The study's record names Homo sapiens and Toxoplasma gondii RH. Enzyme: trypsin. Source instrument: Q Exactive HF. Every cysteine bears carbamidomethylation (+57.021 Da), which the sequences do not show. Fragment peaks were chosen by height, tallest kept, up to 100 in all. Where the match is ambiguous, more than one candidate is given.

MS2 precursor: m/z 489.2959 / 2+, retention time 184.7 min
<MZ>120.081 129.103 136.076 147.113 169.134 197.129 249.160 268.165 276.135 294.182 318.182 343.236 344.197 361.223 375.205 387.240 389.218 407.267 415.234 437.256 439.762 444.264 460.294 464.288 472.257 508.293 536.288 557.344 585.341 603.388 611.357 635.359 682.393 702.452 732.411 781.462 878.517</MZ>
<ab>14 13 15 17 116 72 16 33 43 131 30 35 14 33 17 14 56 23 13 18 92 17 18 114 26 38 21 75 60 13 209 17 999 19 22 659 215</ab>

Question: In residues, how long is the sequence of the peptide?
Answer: Residue count: 9.

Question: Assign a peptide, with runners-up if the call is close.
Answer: VPVAFGLFK
Est. probability: 0.99

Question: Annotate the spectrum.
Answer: 682.393 [y6], 781.462 [y7], 878.517 [y8], 611.357 [y5], 294.182 [y2], 169.134 [a2], 464.288 [y4], 439.762 [y8++], 197.129 [b2], 585.341 [internal PVAFGL], 389.218 [internal AFGL], 276.135 [internal AFG], 268.165 [internal PVA], 318.182 [internal VAF], 472.257 [internal PVAFG], 407.267 [y3], 147.113 [y1], 375.205 [internal VAFG], 120.081 [immonium F], 129.103 [y1-H2O], 415.234 [internal PVAF]

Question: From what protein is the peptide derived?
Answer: EF-1 guanine nucleotide exchange domain-containing protein (BN1205_070700, B9PQK6, Toxoplasma gondii), residues 114 to 122.